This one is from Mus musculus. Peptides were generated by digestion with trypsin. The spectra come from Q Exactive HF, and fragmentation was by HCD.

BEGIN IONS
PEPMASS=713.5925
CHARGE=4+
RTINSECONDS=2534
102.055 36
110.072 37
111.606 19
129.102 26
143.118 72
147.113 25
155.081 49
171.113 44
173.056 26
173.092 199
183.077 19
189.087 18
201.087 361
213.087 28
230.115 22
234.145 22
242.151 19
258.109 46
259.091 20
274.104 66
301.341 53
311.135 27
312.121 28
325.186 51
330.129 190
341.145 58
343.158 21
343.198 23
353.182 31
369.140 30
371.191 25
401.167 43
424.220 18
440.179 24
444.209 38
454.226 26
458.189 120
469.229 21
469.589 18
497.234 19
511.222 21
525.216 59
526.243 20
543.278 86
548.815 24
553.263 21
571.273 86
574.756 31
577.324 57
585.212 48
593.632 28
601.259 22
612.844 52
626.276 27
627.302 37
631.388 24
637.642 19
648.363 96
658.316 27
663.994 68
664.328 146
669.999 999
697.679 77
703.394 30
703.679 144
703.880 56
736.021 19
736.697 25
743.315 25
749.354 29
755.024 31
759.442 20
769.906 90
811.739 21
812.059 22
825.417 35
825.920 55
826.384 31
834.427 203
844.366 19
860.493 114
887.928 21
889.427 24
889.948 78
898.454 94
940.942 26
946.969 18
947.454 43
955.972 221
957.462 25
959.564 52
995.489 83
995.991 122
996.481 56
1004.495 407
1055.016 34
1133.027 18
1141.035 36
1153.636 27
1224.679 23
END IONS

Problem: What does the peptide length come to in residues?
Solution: 28 residues.

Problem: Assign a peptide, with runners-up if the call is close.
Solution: AEEAGIGDTPN(+0.98)QEDQAAGHVTQARVASK (confident, 98%)

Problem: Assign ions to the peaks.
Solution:
| m/z | ion |
|---|---|
| 102.055 | immonium E |
| 110.072 | immonium H |
| 129.102 | y1-H2O |
| 143.118 | internal GI-CO |
| 147.113 | y1 |
| 171.113 | internal GI |
| 173.056 | internal GD |
| 173.092 | a2 |
| 183.077 | b2-H2O |
| 201.087 | b2 |
| 213.087 | internal PN(+0.98) |
| 230.115 | internal TQ |
| 234.145 | y2 |
| 242.151 | internal AGI |
| 258.109 | internal QE |
| 259.091 | internal EE |
| 274.104 | internal GDT |
| 312.121 | b3-H2O |
| 330.129 | b3 |
| 341.145 | internal PN(+0.98)Q |
| 371.191 | internal EAGI |
| 401.167 | b4 |
| 440.179 | b5-H2O |
| 458.189 | b5 |
| 543.278 | a6 |
| 548.815 | y10 2+ |
| 553.263 | b6-H2O |
| 571.273 | b6 |
| 577.324 | y11 2+ |
| 585.212 | internal PN(+0.98)QED |
| 612.844 | y12 2+ |
| 631.388 | y6 |
| 637.642 | y18 3+ |
| 648.363 | y13 2+ |
| 669.999 | y19 3+ |
| 703.679 | y20 3+ |
| 703.880 | y14-NH3 2+ |
| 743.315 | b8 |
| 759.442 | y7 |
| 769.906 | y15 2+ |
| 825.417 | y16-H2O 2+ |
| 825.920 | y16-NH3 2+ |
| 834.427 | y16 2+ |
| 844.366 | b9 |
| 860.493 | y8 |
| 889.948 | y17-NH3 2+ |
| 898.454 | y17 2+ |
| 946.969 | y18-H2O 2+ |
| 947.454 | y18-NH3 2+ |
| 955.972 | y18 2+ |
| 959.564 | y9 |
| 995.489 | y19-H2O 2+ |
| 995.991 | y19-NH3 2+ |
| 1004.495 | y19 2+ |
| 1055.016 | y20 2+ |
| 1141.035 | y22 2+ |
| 1153.636 | y11 |
| 1224.679 | y12 |